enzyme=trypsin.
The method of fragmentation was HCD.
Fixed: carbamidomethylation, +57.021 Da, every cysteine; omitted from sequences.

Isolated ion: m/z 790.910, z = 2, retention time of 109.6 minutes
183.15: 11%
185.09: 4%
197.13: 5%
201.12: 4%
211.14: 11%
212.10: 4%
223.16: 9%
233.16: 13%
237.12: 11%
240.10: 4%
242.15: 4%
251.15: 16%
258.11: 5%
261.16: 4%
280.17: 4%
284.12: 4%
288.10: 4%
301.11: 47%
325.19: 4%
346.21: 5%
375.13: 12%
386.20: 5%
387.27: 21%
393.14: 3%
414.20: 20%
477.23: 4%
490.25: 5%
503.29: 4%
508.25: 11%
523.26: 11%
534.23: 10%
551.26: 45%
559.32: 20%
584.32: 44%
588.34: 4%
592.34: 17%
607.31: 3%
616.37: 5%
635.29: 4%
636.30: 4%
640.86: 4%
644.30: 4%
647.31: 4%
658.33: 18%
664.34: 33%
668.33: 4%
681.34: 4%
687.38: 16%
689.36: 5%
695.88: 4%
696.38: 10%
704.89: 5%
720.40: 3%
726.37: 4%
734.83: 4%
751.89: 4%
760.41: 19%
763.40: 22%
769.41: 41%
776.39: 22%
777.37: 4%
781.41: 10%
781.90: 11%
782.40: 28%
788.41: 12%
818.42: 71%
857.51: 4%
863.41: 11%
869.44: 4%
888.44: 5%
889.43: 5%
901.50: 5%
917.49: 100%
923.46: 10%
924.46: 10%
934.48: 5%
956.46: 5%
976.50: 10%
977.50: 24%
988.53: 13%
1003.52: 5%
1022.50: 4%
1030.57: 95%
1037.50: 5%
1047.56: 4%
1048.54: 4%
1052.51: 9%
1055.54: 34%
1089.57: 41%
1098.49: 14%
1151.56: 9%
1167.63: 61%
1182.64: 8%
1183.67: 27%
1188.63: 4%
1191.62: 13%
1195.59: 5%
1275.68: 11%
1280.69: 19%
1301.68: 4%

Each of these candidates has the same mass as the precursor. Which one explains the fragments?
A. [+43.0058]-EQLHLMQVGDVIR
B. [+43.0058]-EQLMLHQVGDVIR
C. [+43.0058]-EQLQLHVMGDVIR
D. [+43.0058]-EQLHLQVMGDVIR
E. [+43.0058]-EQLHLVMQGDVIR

(E)

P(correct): 0.99
Annotation: 917.49 y8; 1030.57 y9; 818.42 y7; 1167.63 y10; 301.11 b2; 551.26 b4; 584.32 y10²⁺; 664.34 b5; 782.40 p-NH3²⁺; 763.40 b6; 387.27 y3; 559.32 y5; 414.20 b3; 251.15 internal LH; 687.38 y6; 523.26 a4; 696.38 y12-NH3²⁺; 534.23 b4-NH3; 223.16 internal LH-CO; 386.20 a3; 704.89 y12²⁺; 647.31 b11²⁺; 695.88 y12-H2O²⁺; 1022.50 b8; 640.86 y11²⁺; 242.15 internal QL